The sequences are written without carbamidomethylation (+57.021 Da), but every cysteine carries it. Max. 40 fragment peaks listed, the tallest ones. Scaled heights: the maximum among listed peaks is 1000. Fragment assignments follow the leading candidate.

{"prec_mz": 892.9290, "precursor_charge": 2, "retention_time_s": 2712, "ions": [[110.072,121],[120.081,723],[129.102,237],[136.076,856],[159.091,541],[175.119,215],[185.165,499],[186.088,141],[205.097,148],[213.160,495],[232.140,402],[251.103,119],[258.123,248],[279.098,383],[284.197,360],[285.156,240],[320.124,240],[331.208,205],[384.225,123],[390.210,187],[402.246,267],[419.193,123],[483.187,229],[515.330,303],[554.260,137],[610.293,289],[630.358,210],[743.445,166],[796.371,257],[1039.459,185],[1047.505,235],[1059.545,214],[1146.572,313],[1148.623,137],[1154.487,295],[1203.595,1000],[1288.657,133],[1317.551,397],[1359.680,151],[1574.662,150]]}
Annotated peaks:
| m/z | ion |
|---|---|
| 175.119 | y1 |
| 232.140 | y2 |
| 331.208 | y3 |
| 402.246 | y4 |
| 515.330 | y5 |
| 630.358 | y6 |
| 743.445 | y7 |
| 1059.545 | y10 |
| 1146.572 | y11 |
| 1203.595 | y12 |
| 1359.680 | y14 |
| 279.098 | b2 |
| 483.187 | b4 |
| 251.103 | a2 |
| 205.097 | internal FG |
| 320.124 | internal DFG |
| 419.193 | internal DFGV |
| 120.081 | imm(F) |
| 136.076 | imm(Y) |
ID: YDFGVGSSNDIDLAVGR
Confidence: confident, 99%
Mods: none | Formula: C77H117N21O28 | Calculated mass: 1783.8377 Da | Explained intensity: 54% | Backbone bonds with an ion: 13 of 16 | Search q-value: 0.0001 | Order taken from the database: Y1-D2, S8-D10
Apparently also in the isolation window: VIAWYDNEWGYSQR (2+, m/z 893.91): b2 213.160, b3 284.197, y3 390.210, y5 610.293, y6 796.371, y8 1039.459, y9 1154.487, y10 1317.551, y12 1574.662

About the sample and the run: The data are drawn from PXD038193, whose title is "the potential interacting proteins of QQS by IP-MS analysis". Sample origin: Arabidopsis thaliana. The proteins underwent trypsin digestion. The peptide ions were fragmented by HCD; the mass spectrometer was LTQ.